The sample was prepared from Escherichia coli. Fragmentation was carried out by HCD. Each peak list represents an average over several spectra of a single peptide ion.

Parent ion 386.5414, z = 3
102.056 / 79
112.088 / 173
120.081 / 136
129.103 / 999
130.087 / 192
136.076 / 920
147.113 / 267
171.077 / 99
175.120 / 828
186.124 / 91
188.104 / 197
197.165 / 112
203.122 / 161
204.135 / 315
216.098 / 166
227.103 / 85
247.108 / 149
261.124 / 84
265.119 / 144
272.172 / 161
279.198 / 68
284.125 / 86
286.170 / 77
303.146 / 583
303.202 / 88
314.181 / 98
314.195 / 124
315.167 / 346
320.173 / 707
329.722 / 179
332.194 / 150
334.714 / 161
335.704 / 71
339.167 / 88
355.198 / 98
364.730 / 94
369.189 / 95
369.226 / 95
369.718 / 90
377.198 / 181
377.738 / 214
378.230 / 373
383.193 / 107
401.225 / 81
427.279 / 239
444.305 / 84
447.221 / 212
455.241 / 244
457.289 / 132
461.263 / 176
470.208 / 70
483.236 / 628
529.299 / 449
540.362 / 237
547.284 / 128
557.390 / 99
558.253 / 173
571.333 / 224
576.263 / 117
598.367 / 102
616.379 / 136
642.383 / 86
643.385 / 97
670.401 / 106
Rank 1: QEVMVNGKPR (99%)
Modified residues: none
Molecular formula: C48H84N16O15S
Bond coverage: 6 of 9
Protein: ATP-binding protein Uup (uup, P43672)
Assigned peaks: 175.120 (y1), 571.333 (y5), 112.088 (immonium R-NH3), 272.172 (y2), 457.289 (y4), 670.401 (y6), 339.167 (b3-H2O), 401.225 (y7(2+)), 102.056 (immonium E), 286.170 (y5(2+)), 335.704 (y6(2+)), 470.208 (b4-H2O)